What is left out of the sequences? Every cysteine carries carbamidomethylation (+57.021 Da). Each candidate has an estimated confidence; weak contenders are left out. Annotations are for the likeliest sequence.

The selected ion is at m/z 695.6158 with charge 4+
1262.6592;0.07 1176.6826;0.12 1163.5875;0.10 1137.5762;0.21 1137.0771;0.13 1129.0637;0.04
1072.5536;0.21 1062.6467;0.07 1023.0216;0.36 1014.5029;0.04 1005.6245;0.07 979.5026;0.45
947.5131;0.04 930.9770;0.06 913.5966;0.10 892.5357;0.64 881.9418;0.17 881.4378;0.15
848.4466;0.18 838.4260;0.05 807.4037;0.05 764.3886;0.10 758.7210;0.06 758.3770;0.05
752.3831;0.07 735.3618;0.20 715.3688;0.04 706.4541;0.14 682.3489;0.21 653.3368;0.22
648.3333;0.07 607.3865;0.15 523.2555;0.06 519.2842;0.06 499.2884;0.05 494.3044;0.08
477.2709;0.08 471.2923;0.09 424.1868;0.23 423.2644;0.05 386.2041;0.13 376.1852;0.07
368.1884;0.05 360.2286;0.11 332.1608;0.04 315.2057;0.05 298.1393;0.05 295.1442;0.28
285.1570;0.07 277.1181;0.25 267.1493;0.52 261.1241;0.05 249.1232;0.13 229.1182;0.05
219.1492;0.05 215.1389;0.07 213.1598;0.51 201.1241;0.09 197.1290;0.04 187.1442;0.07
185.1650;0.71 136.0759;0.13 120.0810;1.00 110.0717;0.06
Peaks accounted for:
519.2842 → y4+
648.3333 → y5+
735.3618 → y6+
368.1884 → y6++
848.4466 → y7+
947.5131 → y8+
1163.5875 → y10+
1262.6592 → y11+
764.3886 → y13++
881.4378 → y15++
930.9770 → y16++
979.5026 → y17++
653.3368 → y17+++
682.3489 → y18+++
1072.5536 → y19++
715.3688 → y19+++
1137.0771 → y20++
758.3770 → y20+++
807.4037 → y21+++
213.1598 → b2+
360.2286 → b3+
1014.5029 → y18-NH3++
185.1650 → a2+
197.1290 → int PV
201.1241 → int LS
229.1182 → int EV
249.1232 → int FE-CO
267.1493 → int FF-CO
277.1181 → int FE
295.1442 → int FF
376.1852 → int FEV
424.1868 → int FFE
523.2555 → int VFFE
110.0717 → immonium H
120.0810 → immonium F
881.9418 → y15++ 13C
1137.5762 → y20++ 13C
Best match: LVFFEVSPVSFHQVSEVLSEEKSR - firm
Mods: none | Protein match: Prolyl 3-hydroxylase OGFOD1 (OGFOD1, Q8N543) | Residues: 207-230 | Species: Homo sapiens | Neutral mass: 2778.434 Da

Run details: Biological source: Homo sapiens. Sample conditions: extract: whole proteome; method: triplex SILAC (light/medium/heavy), basic reversed-phase fractionation, Q Exactive; silac mix: light DMSO, medium lenalidomide 1 uM, heavy lenalidomide 10 uM; fraction: 06. The proteins were cleaved with trypsin. How were the ions fragmented? By HCD.